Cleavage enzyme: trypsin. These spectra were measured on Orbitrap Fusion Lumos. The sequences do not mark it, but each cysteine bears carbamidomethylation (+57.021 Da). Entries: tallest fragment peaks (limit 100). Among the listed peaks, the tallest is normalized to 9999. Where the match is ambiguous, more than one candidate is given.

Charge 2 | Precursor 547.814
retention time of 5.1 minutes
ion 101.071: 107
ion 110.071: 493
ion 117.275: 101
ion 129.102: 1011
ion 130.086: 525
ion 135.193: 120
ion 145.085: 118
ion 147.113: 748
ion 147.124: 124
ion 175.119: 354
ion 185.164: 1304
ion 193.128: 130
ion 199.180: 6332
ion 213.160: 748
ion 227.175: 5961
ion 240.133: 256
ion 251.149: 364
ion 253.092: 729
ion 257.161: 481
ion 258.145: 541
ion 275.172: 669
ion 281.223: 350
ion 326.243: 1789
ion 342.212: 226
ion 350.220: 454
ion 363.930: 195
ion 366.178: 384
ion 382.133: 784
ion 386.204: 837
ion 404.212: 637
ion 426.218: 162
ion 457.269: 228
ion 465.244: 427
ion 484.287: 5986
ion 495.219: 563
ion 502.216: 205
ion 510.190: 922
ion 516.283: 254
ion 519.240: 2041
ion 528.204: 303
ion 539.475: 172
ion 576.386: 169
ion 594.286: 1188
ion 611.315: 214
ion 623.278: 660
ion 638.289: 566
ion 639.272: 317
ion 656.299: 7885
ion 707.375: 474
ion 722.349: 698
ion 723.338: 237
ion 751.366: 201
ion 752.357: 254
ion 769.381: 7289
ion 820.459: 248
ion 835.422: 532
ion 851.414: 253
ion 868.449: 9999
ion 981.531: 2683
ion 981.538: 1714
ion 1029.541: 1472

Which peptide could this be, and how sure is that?
ILVIHDEQK - 0.99

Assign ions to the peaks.
- 868.449: y7
- 656.299: y5
- 769.381: y6
- 199.180: a2
- 227.175: b2
- 519.240: y4
- 326.243: b3
- 981.538: y8
- 185.164: internal LV-CO
- 129.102: y1-H2O
- 510.190: internal HDEQ
- 386.204: y3-H2O
- 382.133: internal HDE
- 147.113: y1
- 213.160: internal LV
- 253.092: internal HD
- 275.172: y2
- 404.212: y3
- 638.289: y5-H2O
- 495.219: internal IHDE
- 258.145: y2-NH3
- 130.086: y1-NH3
- 110.071: imm. H
- 257.161: y2-H2O
- 350.220: internal VIH
- 465.244: internal VIHD
- 366.178: internal IHD
- 251.149: internal IH
- 639.272: y5-NH3
- 752.357: y6-NH3
- 820.459: b7
- 502.216: y4-NH3
- 751.366: y6-H2O
- 576.386: b5
- 426.218: y7-NH3++
- 101.071: imm. Q

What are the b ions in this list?
b2, b3, b5 and b7.

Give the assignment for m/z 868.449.
Assignment for m/z 868.449: y7, i.e. the last 7 residues (VIHDEQK), charge 1+.